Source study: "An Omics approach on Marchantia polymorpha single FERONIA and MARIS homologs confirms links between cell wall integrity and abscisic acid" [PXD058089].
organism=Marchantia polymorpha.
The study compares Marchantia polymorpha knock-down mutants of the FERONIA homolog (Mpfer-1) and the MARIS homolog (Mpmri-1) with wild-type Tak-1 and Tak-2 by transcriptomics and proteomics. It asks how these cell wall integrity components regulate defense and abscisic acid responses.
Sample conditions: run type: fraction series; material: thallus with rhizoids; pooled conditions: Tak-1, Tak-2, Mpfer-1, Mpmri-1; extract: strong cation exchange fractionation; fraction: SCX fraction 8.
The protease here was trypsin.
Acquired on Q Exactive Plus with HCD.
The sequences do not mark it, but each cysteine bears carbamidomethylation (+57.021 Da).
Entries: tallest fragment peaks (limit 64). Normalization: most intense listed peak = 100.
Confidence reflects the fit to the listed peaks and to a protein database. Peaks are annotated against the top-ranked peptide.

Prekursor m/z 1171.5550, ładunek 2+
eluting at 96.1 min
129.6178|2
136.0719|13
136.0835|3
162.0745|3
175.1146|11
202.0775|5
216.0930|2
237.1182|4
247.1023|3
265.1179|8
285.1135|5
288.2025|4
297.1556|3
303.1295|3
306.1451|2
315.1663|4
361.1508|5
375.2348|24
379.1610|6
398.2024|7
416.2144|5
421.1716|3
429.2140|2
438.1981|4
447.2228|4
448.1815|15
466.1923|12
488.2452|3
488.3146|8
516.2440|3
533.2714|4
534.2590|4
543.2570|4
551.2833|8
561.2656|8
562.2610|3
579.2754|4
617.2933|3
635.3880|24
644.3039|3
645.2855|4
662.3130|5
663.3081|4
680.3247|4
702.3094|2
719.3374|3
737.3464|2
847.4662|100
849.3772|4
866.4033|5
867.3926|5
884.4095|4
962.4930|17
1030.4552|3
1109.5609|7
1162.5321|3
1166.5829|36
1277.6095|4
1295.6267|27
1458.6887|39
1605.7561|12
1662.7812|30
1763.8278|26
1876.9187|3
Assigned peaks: 288.2025 -> y2 +IR; 375.2348 -> y3 +S; 488.3146 -> y4 +I; 635.3880 -> y5 +F; 847.4662 -> y7 +PD; 962.4930 -> y8 +D; 1109.5609 -> y9 +F; 1166.5829 -> y10 +G; 1295.6267 -> y11 +E; 1458.6887 -> y12 +Y; 1605.7561 -> y13 +F; 1662.7812 -> y14 +G; 1763.8278 -> y15 +T; 1876.9187 -> y16 +L; 265.1179 -> b2 +YT; 379.1610 -> b3 +N; 466.1923 -> b4 +S; 579.2754 -> b5 +L; 680.3247 -> b6 +T; 737.3464 -> b7 +G; 884.4095 -> b8 +F; 1277.6095 -> y11-H2O; 361.1508 -> b3-H2O; 448.1815 -> b4-H2O; 561.2656 -> b5-H2O; 662.3130 -> b6-H2O; 719.3374 -> b7-H2O; 866.4033 -> b8-H2O; 867.3926 -> b8-NH3; 1030.4552 -> b9-NH3; 438.1981 -> a4; 551.2833 -> a5; 297.1556 -> int. NSL-H2O; 303.1295 -> int. TNS; 306.1451 -> int. TGF; 315.1663 -> int. NSL; 416.2144 -> int. TNSL
Peptide candidates:
1) YTNSLTGFYEGFDPDFISIR: 0.99
Modifications: none
Chemical formula: C109H152N24O34
Precursor error: +2.2 ppm
Bonds covered: 16 of 19
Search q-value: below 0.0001
Taxon: Marchantia polymorpha
Stretches of unproven order: Y1-T2, P14-D15, I19-R20